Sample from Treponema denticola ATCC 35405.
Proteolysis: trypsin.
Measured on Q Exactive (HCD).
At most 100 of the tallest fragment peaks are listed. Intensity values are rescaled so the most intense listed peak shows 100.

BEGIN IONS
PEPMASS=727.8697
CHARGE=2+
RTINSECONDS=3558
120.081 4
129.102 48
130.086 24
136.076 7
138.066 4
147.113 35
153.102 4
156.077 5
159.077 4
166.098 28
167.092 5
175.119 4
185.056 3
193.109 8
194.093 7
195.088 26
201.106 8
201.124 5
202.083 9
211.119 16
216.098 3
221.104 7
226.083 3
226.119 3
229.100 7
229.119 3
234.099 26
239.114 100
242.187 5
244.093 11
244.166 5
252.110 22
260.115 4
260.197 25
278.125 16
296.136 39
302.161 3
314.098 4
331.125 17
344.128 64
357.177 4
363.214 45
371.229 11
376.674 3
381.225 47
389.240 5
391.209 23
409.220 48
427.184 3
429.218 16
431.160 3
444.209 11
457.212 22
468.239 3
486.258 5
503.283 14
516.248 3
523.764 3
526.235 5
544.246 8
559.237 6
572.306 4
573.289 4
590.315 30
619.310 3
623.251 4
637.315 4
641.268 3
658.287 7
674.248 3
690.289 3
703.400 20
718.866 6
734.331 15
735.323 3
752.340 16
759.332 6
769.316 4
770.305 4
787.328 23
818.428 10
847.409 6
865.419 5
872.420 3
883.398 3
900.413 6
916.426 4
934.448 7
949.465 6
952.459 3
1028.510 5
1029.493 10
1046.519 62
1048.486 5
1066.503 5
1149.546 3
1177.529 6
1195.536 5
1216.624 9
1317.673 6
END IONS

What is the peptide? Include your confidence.
HTGIPMDISNELK [high, 99%]

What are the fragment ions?
147.113 is y1 +K, 260.197 is y2 +L, 389.240 is y3 +E, 503.283 is y4 +N, 590.315 is y5 +S, 703.400 is y6 +I, 818.428 is y7 +D, 949.465 is y8 +M, 1046.519 is y9 +P, 523.764 is y9++, 1216.624 is y11 +GI, 1317.673 is y12 +T, 239.114 is b2 +HT, 296.136 is b3 +G, 409.220 is b4 +I, 637.315 is b6 +PM, 752.340 is b7 +D, 376.674 is b7++, 865.419 is b8 +I, 952.459 is b9 +S, 1066.503 is b10 +N, 1195.536 is b11 +E, 129.102 is y1-H2O, 130.086 is y1-NH3, 242.187 is y2-H2O, 371.229 is y3-H2O, 486.258 is y4-NH3, 572.306 is y5-H2O, 573.289 is y5-NH3, 1028.510 is y9-H2O, 1029.493 is y9-NH3, 221.104 is b2-H2O, 278.125 is b3-H2O, 391.209 is b4-H2O, 734.331 is b7-H2O, 847.409 is b8-H2O, 934.448 is b9-H2O, 1048.486 is b10-H2O, 1177.529 is b11-H2O, 211.119 is a2, 381.225 is a4, 718.866 is prec-H2O++, 159.077 is TG internal, 201.106 is PM-CO internal, 201.124 is IS internal, 202.083 is SN internal, 216.098 is NE-CO internal, 226.083 is NE-H2O internal, 229.100 is PM internal, 229.119 is DI internal, 244.093 is NE internal, 331.125 is SNE internal, 344.128 is PMD internal, 357.177 is NEL internal, 444.209 is ISNE internal, 457.212 is IPMD internal, 544.246 is PMDIS internal, 658.287 is PMDISN internal

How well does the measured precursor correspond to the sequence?
Error +0.9 ppm vs. calculated m/z 727.8690.